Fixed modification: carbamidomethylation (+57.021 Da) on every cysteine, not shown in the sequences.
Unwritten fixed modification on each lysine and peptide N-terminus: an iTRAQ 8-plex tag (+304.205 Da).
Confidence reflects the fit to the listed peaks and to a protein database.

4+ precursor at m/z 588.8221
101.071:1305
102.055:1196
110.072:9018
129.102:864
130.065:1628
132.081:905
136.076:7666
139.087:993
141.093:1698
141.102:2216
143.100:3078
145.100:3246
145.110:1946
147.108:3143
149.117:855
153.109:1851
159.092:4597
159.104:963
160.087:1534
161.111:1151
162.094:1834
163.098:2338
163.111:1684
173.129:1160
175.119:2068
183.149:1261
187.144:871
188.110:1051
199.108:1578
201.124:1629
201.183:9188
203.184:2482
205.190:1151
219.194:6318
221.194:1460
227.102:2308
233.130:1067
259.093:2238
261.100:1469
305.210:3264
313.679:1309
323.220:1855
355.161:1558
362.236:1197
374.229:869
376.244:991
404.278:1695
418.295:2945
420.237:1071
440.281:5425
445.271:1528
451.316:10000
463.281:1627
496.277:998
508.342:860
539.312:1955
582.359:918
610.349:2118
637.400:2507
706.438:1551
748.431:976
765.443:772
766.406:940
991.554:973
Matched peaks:
mz,ion
101.07,Imm-Q
102.06,Imm-E
136.08,Imm-Y
159.09,Imm-W
305.21,intact tag
355.16,internal PEQ
440.28,a1
451.32,y1
496.28,y5²⁺
539.31,b2
582.36,a3
610.35,b3
637.40,y2
748.43,y3-NH3
766.41,b5-H2O
991.55,y5
Candidates, best first:
1. YAASSYLSLTPEQWK, probability 0.90
Error: -1.3 ppm | Explained intensity: 32% | Bonds covered: 5 of 14 | Precursor neutral mass: 2351.259 Da | Order not shown by the fragments: Y1-A2, S4-T10, P11-Q13

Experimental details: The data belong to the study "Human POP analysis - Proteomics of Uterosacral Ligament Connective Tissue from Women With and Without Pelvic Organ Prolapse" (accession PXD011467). The biological source of the sample is Homo sapiens. Sample details: material: uterosacral ligament connective tissue. Digestion enzyme: trypsin. The spectra were recorded on Q Exactive.